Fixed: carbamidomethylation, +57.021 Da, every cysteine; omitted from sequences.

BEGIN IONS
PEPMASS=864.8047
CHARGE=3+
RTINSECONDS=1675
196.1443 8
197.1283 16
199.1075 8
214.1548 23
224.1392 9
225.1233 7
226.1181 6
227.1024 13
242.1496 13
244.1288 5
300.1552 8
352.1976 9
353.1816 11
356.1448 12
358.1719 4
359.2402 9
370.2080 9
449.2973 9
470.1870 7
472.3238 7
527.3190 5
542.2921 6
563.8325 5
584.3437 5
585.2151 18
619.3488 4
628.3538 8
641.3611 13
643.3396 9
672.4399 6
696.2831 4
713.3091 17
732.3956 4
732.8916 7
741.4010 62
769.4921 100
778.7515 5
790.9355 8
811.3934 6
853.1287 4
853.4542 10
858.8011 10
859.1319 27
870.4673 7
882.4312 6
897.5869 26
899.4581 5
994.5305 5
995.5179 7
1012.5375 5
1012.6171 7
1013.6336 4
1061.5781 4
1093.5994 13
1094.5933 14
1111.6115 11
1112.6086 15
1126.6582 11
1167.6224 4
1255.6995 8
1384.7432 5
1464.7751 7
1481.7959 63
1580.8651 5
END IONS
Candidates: {"QLQTGGKDALVPEENDKPTVIALR": "99%"}
Chemical formula: C112H190N32O38
Calculated mass: 2591.3919 Da
Precursor mass error: +0.2 ppm
Bond coverage: 15 of 23
Protein match: DNA-directed RNA polymerase subunit omega (rpoZ, B6EPJ3)
Organism: Aliivibrio salmonicida
Measured neutral mass: 2591.392 Da
Order not shown by the fragments: Q1-L2, G5-A9, T19-V20, A22-R24
Peak labels:
  769.4921 y7
  1481.7959 y13
  741.4010 y13²⁺
  859.1319 parent-NH3³⁺
  897.5869 y8
  214.1548 a2
  585.2151 int. PEEND
  713.3091 int. PEENDK
  197.1283 int. VP
  1112.6086 b11 13C
  1094.5933 b11-NH3
  1093.5994 b11-H2O
  242.1496 b2
  227.1024 int. PE
  356.1448 int. PEE
  1111.6115 b11
  1126.6582 y10
  353.1816 b3-NH3
  858.8011 parent-H2O³⁺
  224.1392 b2-H2O
  359.2402 y3
  352.1976 b3-H2O
  370.2080 b3
  449.2973 y8²⁺
  199.1075 int. PT
  1255.6995 y11
  300.1552 int. DAL
  628.3538 y11²⁺
  790.9355 y14²⁺
  472.3238 y4
  1464.7751 y13-NH3
  732.8916 y13-NH3²⁺
  1012.6171 y9
  995.5179 b10-NH3
  225.1233 b2-NH3
  470.1870 int. PEEN
  882.4312 b9-NH3
  672.4399 y6
  811.3934 b8-NH3
  1012.5375 b10
  1580.8651 y14
  563.8325 y10²⁺
  1384.7432 y12
  244.1288 int. KD
  899.4581 b9
  994.5305 b10-H2O
  619.3488 y11-H2O²⁺
  732.3956 y13-H2O²⁺
  1167.6224 y22-NH3²⁺
  1061.5781 y20²⁺
  358.1719 int. NDK

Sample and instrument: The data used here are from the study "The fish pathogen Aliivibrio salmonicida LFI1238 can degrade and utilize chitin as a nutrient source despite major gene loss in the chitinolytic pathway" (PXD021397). The biological material was derived from Aliivibrio salmonicida LFI1238. The study tests whether the fish pathogen Aliivibrio salmonicida LFI1238 can degrade and use chitin despite gene decay in its chitinolytic pathway. Proteomics was done on cultures grown on beta-chitin as the sole carbon source, split into supernatant, cell pellet and substrate-bound fractions, to detect the chitinase and lytic polysaccharide monooxygenases. Conditions of this sample: strain: LFI1238; medium: minimal medium with 1% beta-chitin as sole carbon source; time: mid-exponential phase. Digestion: trypsin. Measured on Q Exactive (HCD).